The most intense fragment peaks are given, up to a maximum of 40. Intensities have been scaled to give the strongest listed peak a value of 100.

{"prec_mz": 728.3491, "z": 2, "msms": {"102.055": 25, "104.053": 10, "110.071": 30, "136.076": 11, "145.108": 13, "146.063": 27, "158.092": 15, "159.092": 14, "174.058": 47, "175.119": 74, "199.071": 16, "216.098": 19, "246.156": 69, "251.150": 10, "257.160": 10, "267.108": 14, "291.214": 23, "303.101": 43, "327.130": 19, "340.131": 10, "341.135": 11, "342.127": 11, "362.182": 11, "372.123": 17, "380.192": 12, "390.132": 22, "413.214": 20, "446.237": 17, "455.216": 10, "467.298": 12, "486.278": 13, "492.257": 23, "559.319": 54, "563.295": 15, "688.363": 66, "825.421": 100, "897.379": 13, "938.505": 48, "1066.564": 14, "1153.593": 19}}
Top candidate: (ac)-MESQLHELAEAR
Assignment confidence: confident, 99%
Share of listed intensity explained: 79% | Bond coverage: 10 of 11 | Neutral mass: 1454.684 Da | Residues the ladder does not order: A9-E10
Annotation:
102.055 imm. E
104.053 imm. M
110.071 imm. H
146.063 a1
158.092 y1-NH3
174.058 b1
175.119 y1
216.098 int SQ
246.156 y2
251.150 int LH
267.108 int HE
303.101 b2
362.182 int LHE-H2O
372.123 b3-H2O
380.192 int LHE
390.132 b3
413.214 y7^2+
446.237 y4
559.319 y5
688.363 y6
825.421 y7
897.379 b7
938.505 y8
1066.564 y9
1153.593 y10

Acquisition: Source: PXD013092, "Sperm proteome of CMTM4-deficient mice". The biological material was derived from Mus musculus. Sample conditions: material: sperm; itraq mix: Cmtm4 knockout and wild type. The digesting enzyme was trypsin. Instrument used: Q Exactive.